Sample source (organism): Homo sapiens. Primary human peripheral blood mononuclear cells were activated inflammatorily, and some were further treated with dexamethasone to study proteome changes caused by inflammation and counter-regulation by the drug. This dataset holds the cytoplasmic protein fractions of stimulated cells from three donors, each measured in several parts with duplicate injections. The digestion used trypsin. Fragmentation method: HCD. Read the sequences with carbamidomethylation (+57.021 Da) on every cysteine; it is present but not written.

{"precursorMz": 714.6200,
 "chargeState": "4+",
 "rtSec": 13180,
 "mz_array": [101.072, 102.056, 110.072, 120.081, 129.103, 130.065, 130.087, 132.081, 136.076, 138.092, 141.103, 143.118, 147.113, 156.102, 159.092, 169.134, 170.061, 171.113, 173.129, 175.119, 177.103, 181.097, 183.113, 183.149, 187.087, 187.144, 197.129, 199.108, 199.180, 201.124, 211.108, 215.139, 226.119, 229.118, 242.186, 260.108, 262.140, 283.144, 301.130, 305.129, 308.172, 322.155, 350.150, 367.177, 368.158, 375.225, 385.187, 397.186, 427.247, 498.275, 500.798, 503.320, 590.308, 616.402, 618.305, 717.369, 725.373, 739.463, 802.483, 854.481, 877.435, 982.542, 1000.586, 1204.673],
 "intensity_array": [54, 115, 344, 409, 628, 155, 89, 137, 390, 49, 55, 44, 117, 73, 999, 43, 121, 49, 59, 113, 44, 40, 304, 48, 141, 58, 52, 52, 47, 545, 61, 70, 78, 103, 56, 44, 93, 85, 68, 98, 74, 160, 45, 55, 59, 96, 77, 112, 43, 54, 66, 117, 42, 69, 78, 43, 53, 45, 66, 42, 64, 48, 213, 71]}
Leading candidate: EVWYFGLHYVDNKGFPTWLKLDK, high
Modified residues: none
Elemental formula: C140H195N31O34
Cleavages seen: 9 of 22
From protein: Ezrin (EZR, P15311)
Residues: 41-63
Organism: Homo sapiens
Observed mass: 2854.451 Da
Interpreted peaks: a1 (102.056), immonium H (110.072), immonium F (120.081), y1-H2O (129.103), y1-NH3 (130.087), immonium Y (136.076), internal GL-CO (143.118), y1 (147.113), immonium W (159.092), internal GL (171.113), internal PT-H2O (181.097), internal PT (199.108), a2 (201.124), b2-H2O (211.108), b2 (229.118), internal LK (242.186), y2 (262.140), internal HY (301.130), internal GLH (308.172), internal WY-CO (322.155), internal WY (350.150), internal PTW-H2O (367.177), internal YFG (368.158), y3 (375.225), internal PTW (385.187), b3-H2O (397.186), internal PTWL (498.275), y8(2+) (500.798), y4 (503.320), y5 (616.402), y6 (802.483), y8 (1000.586), y10 (1204.673)